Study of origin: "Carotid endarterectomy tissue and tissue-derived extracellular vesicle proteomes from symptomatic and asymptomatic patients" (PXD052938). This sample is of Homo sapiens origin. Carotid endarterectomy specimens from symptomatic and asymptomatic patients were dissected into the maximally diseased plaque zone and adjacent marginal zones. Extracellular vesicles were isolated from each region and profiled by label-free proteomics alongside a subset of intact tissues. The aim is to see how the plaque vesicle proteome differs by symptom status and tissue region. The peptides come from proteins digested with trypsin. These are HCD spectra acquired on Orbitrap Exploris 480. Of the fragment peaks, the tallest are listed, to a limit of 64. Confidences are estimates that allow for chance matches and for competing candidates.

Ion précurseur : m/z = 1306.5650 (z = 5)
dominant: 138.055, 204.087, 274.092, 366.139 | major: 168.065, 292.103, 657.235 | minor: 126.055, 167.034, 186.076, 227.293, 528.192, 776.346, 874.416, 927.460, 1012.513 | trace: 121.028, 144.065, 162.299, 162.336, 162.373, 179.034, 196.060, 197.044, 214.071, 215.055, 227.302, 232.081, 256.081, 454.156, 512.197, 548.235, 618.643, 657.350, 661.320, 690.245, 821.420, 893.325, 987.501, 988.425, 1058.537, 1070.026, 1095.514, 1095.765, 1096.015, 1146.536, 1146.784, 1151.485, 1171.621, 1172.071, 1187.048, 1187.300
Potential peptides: unidentified
Neutral mass: 6527.789 Da